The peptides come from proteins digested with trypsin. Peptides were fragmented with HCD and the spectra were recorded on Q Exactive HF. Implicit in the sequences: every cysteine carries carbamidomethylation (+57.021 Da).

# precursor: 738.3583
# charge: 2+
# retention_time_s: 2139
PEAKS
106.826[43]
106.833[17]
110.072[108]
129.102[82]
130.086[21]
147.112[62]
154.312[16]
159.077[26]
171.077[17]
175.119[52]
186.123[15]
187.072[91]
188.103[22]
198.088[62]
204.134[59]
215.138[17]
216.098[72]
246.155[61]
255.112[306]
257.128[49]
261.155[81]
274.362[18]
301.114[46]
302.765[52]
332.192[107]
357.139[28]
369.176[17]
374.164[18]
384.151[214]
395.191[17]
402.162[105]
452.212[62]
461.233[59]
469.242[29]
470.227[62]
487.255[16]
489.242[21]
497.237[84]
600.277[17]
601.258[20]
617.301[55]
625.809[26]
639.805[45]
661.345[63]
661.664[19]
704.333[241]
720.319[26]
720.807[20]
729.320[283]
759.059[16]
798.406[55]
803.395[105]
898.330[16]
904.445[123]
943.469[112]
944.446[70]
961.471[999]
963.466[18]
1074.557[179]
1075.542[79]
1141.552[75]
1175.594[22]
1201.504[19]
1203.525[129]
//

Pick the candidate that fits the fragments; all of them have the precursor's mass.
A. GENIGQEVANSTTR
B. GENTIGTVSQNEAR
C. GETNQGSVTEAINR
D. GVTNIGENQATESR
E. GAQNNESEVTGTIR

Select B (GENTIGTVSQNEAR). b and y ions matched in the spectrum: 4 for A, 13 for B, 4 for C, 1 for D and 2 for E.

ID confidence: 99%
Peaks accounted for: a2 (159.077), y1 (175.119), b2 (187.072), int NT-CO (188.103), int NT-H2O (198.088), int TI (215.138), int NT (216.098), y2 (246.155), b3 (301.114), b4-H2O (384.151), b4 (402.162), y4 (489.242), b5-H2O (497.237), y5-NH3 (600.277), y5 (617.301), y6 (704.333), y7 (803.395), y8 (904.445), y9-NH3 (944.446), y9 (961.471), y10 (1074.557), y11 (1175.594)